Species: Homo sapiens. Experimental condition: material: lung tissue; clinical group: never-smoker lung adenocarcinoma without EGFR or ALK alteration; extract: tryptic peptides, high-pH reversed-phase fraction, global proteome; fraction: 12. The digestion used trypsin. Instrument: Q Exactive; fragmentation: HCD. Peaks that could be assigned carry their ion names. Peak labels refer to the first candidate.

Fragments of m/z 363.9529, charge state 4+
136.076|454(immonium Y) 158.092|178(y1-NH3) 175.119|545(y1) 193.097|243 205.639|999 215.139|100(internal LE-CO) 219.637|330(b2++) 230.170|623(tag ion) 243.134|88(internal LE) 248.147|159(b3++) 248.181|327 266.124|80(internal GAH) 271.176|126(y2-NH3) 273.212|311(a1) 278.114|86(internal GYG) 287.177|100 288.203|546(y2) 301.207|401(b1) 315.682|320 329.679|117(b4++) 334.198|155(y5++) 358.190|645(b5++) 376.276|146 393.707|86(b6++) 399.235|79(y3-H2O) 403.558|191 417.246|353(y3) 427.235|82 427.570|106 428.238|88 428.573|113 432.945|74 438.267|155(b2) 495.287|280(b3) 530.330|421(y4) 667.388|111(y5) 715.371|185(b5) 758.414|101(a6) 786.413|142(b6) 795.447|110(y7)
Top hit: [TMT6plex]-AHGYGAHLELR
Estimated probability: 0.99
Formula: C62[13C]4H102N19[15N]O17
Theoretical neutral mass: 1451.7836 Da
Mass error: -0.8 ppm
Explained intensity: 71%
Backbone bonds with an ion: 10 of 10
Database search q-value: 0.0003
Protein match: Cartilage intermediate layer protein 2 (CILP2, Q8IUL8)
Taxon: Homo sapiens
Measured neutral mass: 1451.782 Da